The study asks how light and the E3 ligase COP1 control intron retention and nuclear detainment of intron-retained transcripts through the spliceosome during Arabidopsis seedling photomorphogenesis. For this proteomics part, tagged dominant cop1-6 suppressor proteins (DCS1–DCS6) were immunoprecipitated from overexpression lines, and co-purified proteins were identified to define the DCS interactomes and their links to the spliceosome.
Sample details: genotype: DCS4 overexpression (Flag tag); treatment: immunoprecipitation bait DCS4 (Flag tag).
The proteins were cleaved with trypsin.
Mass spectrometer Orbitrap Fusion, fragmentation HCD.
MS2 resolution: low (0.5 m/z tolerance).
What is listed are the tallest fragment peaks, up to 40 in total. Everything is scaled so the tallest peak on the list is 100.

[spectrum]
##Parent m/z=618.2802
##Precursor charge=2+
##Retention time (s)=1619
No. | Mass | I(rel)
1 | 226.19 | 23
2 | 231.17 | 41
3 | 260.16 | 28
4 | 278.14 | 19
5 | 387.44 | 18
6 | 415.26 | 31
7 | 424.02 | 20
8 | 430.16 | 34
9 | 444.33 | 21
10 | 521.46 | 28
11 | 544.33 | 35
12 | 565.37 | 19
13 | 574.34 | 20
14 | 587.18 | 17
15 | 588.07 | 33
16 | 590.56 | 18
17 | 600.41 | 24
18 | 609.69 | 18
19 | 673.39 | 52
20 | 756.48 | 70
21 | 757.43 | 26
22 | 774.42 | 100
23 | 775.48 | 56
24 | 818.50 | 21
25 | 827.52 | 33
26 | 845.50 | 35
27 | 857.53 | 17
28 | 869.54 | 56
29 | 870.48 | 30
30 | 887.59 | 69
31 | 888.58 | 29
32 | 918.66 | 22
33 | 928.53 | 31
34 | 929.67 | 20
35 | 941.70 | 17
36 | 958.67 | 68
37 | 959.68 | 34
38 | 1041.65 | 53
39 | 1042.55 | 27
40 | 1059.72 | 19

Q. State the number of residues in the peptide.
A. Its length is 11 residues.

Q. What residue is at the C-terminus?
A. Serine (S)

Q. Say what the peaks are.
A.
958.67: y(9)
415.26: b(3) +YNH
544.33: b(4) +E
673.39: b(5) +E
774.42: b(6) +T
887.59: b(7) +I
1059.72: b(9) +AT
869.54: b(7)-H2O
387.44: a(3)
260.16: b(2)-H2O or y(3)-H2O
278.14: b(2) or y(3)
444.33: y(5)-H2O or b(7)(2+)
609.69: precursor-H2O(2+)
775.48: b(6) M+1
888.58: b(7) M+1
959.68: y(9) M+1

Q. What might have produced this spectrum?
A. YNHEETIATAS (99%)